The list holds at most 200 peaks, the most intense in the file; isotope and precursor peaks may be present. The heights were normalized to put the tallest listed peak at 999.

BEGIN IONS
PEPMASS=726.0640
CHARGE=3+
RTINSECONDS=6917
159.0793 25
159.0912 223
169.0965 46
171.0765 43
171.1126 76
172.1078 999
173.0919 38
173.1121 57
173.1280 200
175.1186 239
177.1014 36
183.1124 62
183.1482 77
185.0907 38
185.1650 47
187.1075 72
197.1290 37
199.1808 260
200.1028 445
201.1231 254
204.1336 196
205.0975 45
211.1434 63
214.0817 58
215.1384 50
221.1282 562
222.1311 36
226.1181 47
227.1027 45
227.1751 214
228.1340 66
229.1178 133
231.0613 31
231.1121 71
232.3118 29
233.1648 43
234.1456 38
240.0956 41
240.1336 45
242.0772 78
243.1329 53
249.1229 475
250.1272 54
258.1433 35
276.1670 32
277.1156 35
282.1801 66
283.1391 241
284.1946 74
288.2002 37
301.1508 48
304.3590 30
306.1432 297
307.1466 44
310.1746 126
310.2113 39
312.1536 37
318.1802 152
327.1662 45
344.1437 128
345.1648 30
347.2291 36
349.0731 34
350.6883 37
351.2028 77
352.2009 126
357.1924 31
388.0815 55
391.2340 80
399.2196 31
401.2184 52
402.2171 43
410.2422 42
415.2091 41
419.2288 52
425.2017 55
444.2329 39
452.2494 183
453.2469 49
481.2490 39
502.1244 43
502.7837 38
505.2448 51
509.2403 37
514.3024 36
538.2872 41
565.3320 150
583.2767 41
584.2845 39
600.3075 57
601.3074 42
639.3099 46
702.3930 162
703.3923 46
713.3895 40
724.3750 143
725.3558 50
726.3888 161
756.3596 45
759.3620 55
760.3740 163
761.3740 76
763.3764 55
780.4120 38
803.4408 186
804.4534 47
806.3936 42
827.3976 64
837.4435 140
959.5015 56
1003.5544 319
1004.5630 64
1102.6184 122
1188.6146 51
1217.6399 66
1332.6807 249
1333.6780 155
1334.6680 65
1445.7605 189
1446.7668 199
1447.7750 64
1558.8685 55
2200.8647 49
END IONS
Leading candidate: [Carbamidomethyl]-AATFGLILDDVSLTHLTFGK
How sure: moderate, 65%
Precursor neutral mass: 2175.170 Da
Matched peaks: 172.1078 a2; 173.1121 a2 iso1; 187.1075 y2-17; 200.1028 b2; 204.1336 y2; 283.1391 b3-18; 284.1946 int GLI; 301.1508 b3; 306.1432 int TFG; 307.1466 int TFG iso1; 318.1802 int FGL; 344.1437 int LDD; 351.2028 y3; 419.2288 int TFGL; 452.2494 y4; 453.2469 int THLT; 505.2448 b5; 565.3320 y5; 600.3075 b6-18; 601.3074 b6-18 iso1; 702.3930 y6; 703.3923 y6 iso1; 713.3895 b7-18; 803.4408 y7; 1003.5544 y9; 1004.5630 y9 iso1; 1102.6184 y10; 1217.6399 y11; 1332.6807 y12; 1333.6780 y12 iso1; 1445.7605 y13; 1446.7668 y13 iso1; 1447.7750 y13 iso2

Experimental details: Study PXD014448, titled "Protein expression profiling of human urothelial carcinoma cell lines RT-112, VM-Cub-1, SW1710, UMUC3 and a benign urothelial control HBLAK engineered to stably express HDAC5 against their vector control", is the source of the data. The sample was taken from Homo sapiens. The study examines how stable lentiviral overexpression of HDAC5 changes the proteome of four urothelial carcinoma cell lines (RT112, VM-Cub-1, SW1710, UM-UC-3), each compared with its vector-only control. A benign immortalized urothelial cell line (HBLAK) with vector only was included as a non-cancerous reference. Conditions of this sample: strain: UM-UC-3; material: cultured cells; genotype: empty vector control; health: urothelial carcinoma; medium: DMEM GlutaMAX with 10% fetal calf serum. Proteolytic enzyme: trypsin. Instrument: Q Exactive (fragmentation by HCD).